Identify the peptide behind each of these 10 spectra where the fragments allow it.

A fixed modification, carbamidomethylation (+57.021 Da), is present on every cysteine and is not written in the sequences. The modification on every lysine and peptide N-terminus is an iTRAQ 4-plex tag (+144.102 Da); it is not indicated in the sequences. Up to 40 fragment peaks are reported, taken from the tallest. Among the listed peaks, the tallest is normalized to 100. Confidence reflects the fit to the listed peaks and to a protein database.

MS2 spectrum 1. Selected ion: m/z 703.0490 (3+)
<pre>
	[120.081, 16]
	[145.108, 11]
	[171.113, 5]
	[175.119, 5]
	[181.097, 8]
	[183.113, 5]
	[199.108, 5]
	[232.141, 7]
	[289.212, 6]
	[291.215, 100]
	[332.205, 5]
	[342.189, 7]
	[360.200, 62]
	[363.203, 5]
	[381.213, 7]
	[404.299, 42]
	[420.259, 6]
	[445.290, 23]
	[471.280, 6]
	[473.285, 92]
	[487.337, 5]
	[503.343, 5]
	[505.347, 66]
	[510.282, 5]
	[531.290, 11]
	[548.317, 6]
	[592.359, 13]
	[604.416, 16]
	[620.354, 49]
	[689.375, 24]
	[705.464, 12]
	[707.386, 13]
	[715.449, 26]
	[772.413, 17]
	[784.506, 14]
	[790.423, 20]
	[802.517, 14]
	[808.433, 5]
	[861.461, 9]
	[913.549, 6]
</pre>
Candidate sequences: unassigned

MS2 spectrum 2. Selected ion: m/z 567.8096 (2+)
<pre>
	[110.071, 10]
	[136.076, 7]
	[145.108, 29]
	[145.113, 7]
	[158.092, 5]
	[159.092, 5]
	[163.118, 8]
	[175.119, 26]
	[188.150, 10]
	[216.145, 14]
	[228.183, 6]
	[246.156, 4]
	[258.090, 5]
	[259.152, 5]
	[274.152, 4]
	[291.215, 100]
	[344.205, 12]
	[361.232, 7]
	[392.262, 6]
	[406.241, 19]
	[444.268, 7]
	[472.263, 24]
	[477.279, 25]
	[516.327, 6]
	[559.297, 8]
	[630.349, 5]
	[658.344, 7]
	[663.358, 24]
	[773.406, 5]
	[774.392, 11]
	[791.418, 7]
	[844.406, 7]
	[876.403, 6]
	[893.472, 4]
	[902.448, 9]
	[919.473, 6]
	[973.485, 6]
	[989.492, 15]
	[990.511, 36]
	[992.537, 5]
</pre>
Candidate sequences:
* AQQWADK (0.99)
PTMs: only the fixed ones
Monoisotopic mass: 1133.6073 Da
From protein: Cysteine-rich secretory protein 1 (Crisp1, Q03401)
Protein's organism: Mus musculus
Fragment matches:
y1: 291.215
y2: 406.241
y3: 477.279
y4: 663.358
y5: 791.418
y6: 919.473
b1: 216.145
b2: 344.205
b3: 472.263
b4: 658.344
b6: 844.406
y5-H2O: 773.406
y5-NH3: 774.392
y6-NH3: 902.448
a1: 188.150
a3: 444.268
a4: 630.349
p-NH3²⁺: 559.297
W immonium: 159.092
intact tag: 145.108

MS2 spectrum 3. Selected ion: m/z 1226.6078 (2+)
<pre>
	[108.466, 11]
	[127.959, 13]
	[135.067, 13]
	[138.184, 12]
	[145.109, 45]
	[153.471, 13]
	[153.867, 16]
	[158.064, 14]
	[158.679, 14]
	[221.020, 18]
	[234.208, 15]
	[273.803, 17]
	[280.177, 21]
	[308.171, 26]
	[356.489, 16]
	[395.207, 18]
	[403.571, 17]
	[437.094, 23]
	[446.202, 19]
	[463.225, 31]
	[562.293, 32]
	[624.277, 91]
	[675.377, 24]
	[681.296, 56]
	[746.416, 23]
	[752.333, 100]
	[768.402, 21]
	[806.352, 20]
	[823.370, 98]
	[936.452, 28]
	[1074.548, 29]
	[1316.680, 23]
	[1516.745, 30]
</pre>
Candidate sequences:
* YSNN[+0.9840]GAALAELEEQAALVGSGSR (0.95)
PTMs: deamidation on N4
Monoisotopic mass: 2451.1999 Da
From protein: A-kinase anchor protein 4 (Akap4, Q60662)
Protein's organism: Mus musculus
Fragment matches:
y5: 463.225
y6: 562.293
y7: 675.377
y8: 746.416
y11: 1074.548
y13: 1316.680
y15: 1516.745
b1: 308.171
b2: 395.207
b4: 624.277
b5: 681.296
b6: 752.333
b7: 823.370
b8: 936.452
y5-NH3: 446.202
a1: 280.177
intact tag: 145.109

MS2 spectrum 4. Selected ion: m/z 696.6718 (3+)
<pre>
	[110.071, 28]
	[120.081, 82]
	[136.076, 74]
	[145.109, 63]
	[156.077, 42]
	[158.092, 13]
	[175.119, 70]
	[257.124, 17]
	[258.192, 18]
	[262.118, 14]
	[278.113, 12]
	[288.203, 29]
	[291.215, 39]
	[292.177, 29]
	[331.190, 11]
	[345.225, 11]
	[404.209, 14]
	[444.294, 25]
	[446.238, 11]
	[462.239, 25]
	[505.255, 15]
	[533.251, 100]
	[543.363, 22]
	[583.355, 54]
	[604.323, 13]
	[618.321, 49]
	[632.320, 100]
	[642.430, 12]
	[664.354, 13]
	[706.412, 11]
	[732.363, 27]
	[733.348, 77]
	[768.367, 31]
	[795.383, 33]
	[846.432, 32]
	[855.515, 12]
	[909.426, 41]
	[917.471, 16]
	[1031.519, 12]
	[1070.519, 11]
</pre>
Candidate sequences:
* MQEVYNFNAIN[+0.9840]NSEIR picked at isotope +1 (0.90)
PTMs: deamidation on N11
Monoisotopic mass: 2085.9911 Da
From protein: Leukotriene A-4 hydrolase (Lta4h, P24527)
Protein's organism: Mus musculus
Fragment matches:
y1: 175.119
y2: 288.203
y5: 618.321
y6: 733.348
y7: 846.432
y8: 917.471
y9: 1031.519
b2: 404.209
b3: 533.251
b4: 632.320
b5: 795.383
b6: 909.426
y1-NH3: 158.092
a3: 505.255
a4: 604.323
int NF: 262.118
int YN: 278.113
int FNAI: 446.238
F immonium: 120.081
Y immonium: 136.076
intact tag: 145.109

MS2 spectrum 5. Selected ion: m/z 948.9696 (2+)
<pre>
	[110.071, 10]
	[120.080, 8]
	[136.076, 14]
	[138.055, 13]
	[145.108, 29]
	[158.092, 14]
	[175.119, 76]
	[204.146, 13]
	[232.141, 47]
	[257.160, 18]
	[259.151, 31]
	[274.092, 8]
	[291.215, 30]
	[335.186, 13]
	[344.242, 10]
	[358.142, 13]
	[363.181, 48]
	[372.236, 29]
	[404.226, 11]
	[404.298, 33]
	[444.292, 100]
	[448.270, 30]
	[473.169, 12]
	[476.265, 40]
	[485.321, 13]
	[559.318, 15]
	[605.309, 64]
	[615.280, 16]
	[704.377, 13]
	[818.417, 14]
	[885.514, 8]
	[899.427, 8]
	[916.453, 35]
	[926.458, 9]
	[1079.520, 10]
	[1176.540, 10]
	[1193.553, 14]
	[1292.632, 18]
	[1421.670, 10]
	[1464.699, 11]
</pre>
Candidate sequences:
* SMLEVNYPMEN[+0.9840]GIVR (0.99)
PTMs: deamidation on N11
Monoisotopic mass: 1895.9243 Da
Fragment matches:
y1: 175.119
y4: 444.292
y5: 559.318
y8: 916.453
y9: 1079.520
y10: 1193.553
y11: 1292.632
y12: 1421.670
b1: 232.141
b2: 363.181
b3: 476.265
b4: 605.309
b5: 704.377
b6: 818.417
y1-NH3: 158.092
y2-NH3: 257.160
y8-NH3: 899.427
y10-NH3: 1176.540
a1: 204.146
a2: 335.186
a3: 448.270
int PME: 358.142
int PMEN[+0.9840]: 473.169
Y immonium: 136.076
intact tag: 145.108

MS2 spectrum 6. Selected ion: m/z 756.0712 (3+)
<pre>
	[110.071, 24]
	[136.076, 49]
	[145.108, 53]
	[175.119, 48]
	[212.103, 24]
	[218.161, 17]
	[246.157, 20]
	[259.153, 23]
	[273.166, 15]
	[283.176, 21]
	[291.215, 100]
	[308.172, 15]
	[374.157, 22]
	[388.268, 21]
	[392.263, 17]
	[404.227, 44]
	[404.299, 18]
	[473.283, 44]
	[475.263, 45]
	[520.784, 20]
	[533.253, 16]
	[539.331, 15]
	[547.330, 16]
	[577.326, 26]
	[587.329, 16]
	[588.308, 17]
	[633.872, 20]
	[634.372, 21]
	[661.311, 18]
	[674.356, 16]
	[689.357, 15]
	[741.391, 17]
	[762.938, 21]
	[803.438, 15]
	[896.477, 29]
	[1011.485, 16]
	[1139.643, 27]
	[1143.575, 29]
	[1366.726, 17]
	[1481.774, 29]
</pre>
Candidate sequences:
* TSAAPGGVPLQPQDLEFTK plus a sodium ion in place of a proton (+21.982 Da), site not determined (0.40)
* another sequence or form (0.60)
Fragment matches:
y1: 291.215
y2: 392.263
y3: 539.331
y8: 1143.575
y11: 1481.774
y11²⁺: 741.391
y15²⁺: 896.477
y18³⁺: 674.356
b1: 246.157
b3: 404.227
b4: 475.263
a1: 218.161
int PGG: 212.103
intact tag: 145.108

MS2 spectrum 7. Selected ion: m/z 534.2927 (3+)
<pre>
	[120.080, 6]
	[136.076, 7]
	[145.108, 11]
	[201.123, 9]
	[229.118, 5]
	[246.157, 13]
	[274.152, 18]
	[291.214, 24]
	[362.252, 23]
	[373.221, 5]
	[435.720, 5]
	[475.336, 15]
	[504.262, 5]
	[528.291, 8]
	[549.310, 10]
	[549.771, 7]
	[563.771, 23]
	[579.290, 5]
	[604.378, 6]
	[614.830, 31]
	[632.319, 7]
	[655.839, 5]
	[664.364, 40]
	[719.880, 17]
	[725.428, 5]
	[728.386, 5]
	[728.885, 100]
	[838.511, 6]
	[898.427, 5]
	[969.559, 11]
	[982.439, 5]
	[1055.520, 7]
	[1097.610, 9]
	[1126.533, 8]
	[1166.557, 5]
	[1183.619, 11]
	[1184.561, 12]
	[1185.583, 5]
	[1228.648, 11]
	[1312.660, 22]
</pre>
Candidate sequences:
* EVMQMLVELAK with a sodium ion in place of a proton (+21.982 Da); the site is not settled (0.90)
Fragment matches:
y1: 291.214
y2: 362.252
y3: 475.336
y5: 725.428
y6: 838.511
y7: 969.559
y8: 1097.610
y8²⁺: 549.310
y9: 1228.648
y9²⁺: 614.830
y10²⁺: 664.364
b1: 274.152
b2: 373.221
b3: 504.262
b4: 632.319
b8: 1126.533
a1: 246.157
p-H2O³⁺: 528.291
intact tag: 145.108

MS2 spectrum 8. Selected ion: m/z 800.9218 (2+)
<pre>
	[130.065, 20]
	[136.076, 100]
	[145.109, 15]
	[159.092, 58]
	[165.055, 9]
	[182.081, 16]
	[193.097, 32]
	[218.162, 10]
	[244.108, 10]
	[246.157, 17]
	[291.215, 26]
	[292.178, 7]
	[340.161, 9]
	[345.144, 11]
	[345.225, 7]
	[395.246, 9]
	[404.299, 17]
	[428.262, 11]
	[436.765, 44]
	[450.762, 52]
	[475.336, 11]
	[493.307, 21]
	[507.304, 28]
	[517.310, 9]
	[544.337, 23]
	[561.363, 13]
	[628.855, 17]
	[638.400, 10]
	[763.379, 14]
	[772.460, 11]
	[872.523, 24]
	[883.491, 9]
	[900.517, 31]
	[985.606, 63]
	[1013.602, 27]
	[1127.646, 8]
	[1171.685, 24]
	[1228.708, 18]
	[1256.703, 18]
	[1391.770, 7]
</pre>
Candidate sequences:
* FLRPNQLWGYY (0.99)
PTMs: only the fixed ones
Monoisotopic mass: 1599.8320 Da
From protein: Hyaluronidase PH-20 (Spam1, P48794)
Protein's organism: Mus musculus
Fragment matches:
y1: 182.081
y2: 345.144
b1: 292.178
b3: 561.363
b5: 772.460
b6: 900.517
b6²⁺: 450.762
b7: 1013.602
b7²⁺: 507.304
b9: 1256.703
b9²⁺: 628.855
b3-NH3: 544.337
b6-NH3: 883.491
a6: 872.523
a7: 985.606
a9: 1228.708
int WG: 244.108
int PNQ: 340.161
Y immonium: 136.076
W immonium: 159.092
intact tag: 145.109

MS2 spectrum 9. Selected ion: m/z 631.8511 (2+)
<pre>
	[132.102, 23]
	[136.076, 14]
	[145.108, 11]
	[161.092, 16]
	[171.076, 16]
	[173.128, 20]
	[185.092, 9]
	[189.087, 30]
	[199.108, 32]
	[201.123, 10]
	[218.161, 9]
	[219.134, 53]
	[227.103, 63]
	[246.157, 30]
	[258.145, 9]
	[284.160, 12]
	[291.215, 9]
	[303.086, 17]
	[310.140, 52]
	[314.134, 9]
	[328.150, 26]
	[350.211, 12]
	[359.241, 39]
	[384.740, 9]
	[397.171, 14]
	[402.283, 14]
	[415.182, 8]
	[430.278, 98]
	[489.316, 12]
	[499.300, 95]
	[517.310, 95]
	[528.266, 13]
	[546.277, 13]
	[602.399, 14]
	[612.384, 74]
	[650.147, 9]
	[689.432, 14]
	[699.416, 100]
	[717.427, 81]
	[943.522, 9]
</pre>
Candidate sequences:
* TLASLSPETSL (0.99)
PTMs: only the fixed ones
Monoisotopic mass: 1261.6887 Da
Fragment matches:
y1: 132.102
y2: 219.134
y5: 546.277
b1: 246.157
b2: 359.241
b3: 430.278
b4: 517.310
b6: 717.427
b8: 943.522
y2-H2O: 201.123
y5-H2O: 528.266
b4-H2O: 499.300
b5-H2O: 612.384
b6-H2O: 699.416
a1: 218.161
a3: 402.283
a4: 489.316
a6: 689.432
int TS-CO: 161.092
int TS-H2O: 171.076
int SP: 185.092
int TS: 189.087
int PE-CO: 199.108
int PE: 227.103
int PET-H2O: 310.140
int SPE: 314.134
int PET: 328.150
int SPET: 415.182
intact tag: 145.108

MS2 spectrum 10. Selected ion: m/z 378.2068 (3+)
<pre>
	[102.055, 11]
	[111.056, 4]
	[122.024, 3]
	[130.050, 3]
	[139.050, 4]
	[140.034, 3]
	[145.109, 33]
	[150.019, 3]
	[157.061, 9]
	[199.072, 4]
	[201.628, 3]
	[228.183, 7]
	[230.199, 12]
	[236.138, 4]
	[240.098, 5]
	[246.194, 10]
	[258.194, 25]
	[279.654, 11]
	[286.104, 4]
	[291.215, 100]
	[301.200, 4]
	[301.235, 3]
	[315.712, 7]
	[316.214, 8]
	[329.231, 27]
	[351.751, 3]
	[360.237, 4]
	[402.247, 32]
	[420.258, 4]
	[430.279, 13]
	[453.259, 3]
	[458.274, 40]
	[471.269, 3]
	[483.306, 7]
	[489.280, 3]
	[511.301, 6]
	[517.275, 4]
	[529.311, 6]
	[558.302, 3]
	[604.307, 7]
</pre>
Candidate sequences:
* LAEADS[-18.0106]EK (0.65)
* LAEADSE[-18.0106]K (0.20)
* another sequence or form (0.15)
Same sequence; the site is what is uncertain.
Fragment matches for the leading candidate:
y1: 291.215
y2: 420.258
y3: 489.280
y4: 604.307
b1: 258.194
b2: 329.231
b3: 458.274
b4: 529.311
y2-H2O: 402.247
y2-H2O²⁺: 201.628
y3-H2O: 471.269
y3-H2O²⁺: 236.138
b4-H2O: 511.301
a1: 230.199
a2: 301.235
a3: 430.279
int S[-18.0106]E: 199.072
E immonium: 102.055
intact tag: 145.109

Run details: Sample source (organism): Mus musculus. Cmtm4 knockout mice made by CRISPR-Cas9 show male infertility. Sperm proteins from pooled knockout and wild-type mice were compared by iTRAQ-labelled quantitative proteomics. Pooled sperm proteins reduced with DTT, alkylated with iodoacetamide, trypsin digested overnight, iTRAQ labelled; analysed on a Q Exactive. The sample: material: sperm; itraq mix: Cmtm4 knockout and wild type. Protein cleavage by trypsin. Instrument for these spectra: Q Exactive.